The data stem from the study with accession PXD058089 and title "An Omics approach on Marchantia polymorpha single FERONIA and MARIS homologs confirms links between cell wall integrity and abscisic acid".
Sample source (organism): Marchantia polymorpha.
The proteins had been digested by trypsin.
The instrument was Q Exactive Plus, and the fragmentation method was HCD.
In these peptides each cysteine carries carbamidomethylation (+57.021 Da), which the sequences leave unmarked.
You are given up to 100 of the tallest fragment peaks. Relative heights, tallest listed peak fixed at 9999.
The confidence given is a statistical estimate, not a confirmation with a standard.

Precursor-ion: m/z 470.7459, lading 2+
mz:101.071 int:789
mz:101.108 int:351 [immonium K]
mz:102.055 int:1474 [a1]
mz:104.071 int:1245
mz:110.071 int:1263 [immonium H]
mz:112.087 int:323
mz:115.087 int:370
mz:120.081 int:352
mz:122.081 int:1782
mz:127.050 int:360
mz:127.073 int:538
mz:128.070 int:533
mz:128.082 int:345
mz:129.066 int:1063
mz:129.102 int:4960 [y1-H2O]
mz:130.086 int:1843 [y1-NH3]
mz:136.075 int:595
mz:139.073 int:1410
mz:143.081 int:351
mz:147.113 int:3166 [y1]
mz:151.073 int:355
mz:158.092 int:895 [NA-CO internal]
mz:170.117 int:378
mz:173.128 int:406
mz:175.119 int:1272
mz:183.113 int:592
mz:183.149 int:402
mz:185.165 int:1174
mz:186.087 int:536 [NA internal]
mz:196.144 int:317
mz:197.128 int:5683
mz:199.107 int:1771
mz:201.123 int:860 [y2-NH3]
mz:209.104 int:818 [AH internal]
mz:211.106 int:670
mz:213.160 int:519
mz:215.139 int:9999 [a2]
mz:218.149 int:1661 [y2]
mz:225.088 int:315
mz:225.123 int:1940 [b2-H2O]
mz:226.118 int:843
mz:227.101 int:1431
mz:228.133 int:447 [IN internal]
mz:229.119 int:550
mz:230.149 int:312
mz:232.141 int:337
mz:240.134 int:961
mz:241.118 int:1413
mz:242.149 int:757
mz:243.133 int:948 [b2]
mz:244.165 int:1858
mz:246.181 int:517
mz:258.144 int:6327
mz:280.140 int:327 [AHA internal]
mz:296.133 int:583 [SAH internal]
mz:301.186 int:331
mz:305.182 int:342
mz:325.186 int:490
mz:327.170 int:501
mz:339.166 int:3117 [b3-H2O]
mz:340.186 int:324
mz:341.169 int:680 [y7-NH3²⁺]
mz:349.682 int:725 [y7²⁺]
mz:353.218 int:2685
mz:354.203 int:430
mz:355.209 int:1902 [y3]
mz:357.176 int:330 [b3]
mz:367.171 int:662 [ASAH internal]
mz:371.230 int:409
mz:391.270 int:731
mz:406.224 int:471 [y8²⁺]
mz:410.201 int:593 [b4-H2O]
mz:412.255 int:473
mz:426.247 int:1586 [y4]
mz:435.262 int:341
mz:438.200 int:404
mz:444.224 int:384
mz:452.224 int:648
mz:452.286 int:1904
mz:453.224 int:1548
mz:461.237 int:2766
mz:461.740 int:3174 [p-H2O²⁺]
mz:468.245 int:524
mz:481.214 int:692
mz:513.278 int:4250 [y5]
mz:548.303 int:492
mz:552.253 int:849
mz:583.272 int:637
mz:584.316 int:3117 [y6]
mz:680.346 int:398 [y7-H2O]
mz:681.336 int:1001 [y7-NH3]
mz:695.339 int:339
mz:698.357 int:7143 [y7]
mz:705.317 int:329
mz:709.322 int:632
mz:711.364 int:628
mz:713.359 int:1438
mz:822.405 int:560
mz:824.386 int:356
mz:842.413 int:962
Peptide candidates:
1. EINASAHAK (very strong)
Calculated monoisotopic mass: 939.4774 Da; Precursor mass error: -0.2 ppm; Intensity explained: 50%; Cleavages seen: 8 of 8; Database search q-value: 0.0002; Neutral mass: 939.477 Da; Residues the ladder does not order: none